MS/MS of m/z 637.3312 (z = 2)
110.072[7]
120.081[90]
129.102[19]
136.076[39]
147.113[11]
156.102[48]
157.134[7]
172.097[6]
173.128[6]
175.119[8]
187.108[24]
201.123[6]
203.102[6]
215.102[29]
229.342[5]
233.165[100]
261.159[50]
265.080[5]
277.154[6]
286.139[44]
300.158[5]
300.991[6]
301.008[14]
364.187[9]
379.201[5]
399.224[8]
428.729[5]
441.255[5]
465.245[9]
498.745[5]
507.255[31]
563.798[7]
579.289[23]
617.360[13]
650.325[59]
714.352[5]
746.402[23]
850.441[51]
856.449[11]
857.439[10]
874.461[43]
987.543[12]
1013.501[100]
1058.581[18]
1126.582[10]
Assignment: FLYK(lac)ANGFNK [0.90]
Modifications: lactylation on K4
Chemical formula: C61H88N14O16
Theoretical neutral mass: 1272.6503 Da
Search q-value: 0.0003
Protein match: Cytochrome b-c1 complex subunit 7 (LOC113211211, A0A6J1T147)
Order not shown by the fragments: G7-F8
Matched peaks: 147.113 y1; 465.245 y4; 579.289 y5; 650.325 y6; 850.441 y7; 1126.582 y9; 563.798 y9^2+; 261.159 b2; 1013.501 b8; 507.255 b8^2+; 129.102 y1-H2O; 498.745 b8-NH3^2+; 233.165 a2; 277.154 internal LY; 364.187 internal YK(lac); 120.081 imm(F); 136.076 imm(Y)

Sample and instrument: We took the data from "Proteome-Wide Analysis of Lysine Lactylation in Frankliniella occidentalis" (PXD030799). This sample is of Frankliniella sp. BIOUG14947-G11 origin. The sample: material: whole insect; extract: anti-lactyllysine immunoaffinity enrichment. Peptides were generated by digestion with trypsin. Instrument: Q Exactive HF (fragmentation by HCD).